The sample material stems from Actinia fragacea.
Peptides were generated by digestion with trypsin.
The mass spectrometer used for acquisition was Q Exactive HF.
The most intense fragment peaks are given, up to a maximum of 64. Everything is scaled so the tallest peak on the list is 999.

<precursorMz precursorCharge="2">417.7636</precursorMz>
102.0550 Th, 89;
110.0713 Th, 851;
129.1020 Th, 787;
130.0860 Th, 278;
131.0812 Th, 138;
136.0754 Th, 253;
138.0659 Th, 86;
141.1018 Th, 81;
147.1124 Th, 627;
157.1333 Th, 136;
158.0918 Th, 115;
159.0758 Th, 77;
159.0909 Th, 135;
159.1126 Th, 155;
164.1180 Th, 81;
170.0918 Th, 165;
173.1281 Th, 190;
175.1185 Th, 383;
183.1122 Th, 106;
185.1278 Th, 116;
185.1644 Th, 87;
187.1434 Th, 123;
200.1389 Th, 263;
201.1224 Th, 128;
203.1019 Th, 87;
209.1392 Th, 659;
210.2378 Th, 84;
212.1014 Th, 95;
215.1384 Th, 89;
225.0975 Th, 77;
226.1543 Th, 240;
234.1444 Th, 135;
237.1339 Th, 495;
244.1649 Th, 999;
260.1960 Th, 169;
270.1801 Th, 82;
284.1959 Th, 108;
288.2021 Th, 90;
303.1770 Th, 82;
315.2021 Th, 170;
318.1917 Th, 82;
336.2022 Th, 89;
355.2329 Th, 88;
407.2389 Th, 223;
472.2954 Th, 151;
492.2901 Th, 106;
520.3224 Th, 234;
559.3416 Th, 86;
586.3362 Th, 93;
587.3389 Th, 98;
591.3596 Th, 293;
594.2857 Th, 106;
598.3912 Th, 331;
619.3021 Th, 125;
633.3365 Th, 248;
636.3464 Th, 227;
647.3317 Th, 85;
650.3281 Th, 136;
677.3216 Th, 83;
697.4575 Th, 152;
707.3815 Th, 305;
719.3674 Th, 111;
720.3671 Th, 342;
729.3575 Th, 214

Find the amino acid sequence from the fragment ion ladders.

The precursor's neutral mass is 833.513 Da, given m/z 417.7636 and charge 2+.

The y ladder begins at 19.018 (water plus a proton) and is read from the C-terminus:
y1 147.1124: +128.0946 = K
y2 244.1649: +97.0525 = P
y3 315.2021: +71.0372 = A
y? 598.3912: +283.1891 = a gap that this step does not resolve
y? 697.4575: +99.0663 = V
Last y -> MH+ (whole peptide): 137.06 = H

b series (read from the N-terminus; start 1.007, a proton):
b2 237.1339: +236.1266 = perhaps H + V (order unknown)
b3 336.2022: +99.0683 = V
b4 407.2389: +71.0367 = A
b5 520.3224: +113.0835 = L/I
b6 591.3596: +71.0372 = A
From the final b ion to the whole peptide (MH+ minus water): 225.15 = perhaps K + P (order unknown)

Peptide matched to the spectrum: HVVALAPK, computed mass 833.512 Da. The mass differences alone cannot distinguish L from I.

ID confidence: secure, 99%
What each peak is: 244.1649 is y2, 110.0713 is imm(H), 129.1020 is y1-H2O, 209.1392 is a2, 147.1124 is y1, 237.1339 is b2, 598.3912 is y6, 591.3596 is b6, 130.0860 is y1-NH3, 226.1543 is y2-H2O, 520.3224 is b5, 407.2389 is b4, 315.2021 is y3, 697.4575 is y7, 157.1333 is internal-AL-CO, 185.1278 is internal-AL, 284.1959 is internal-VAL, 336.2022 is b3, 355.2329 is internal-VALA, 318.1917 is b3-H2O, 270.1801 is internal-VVA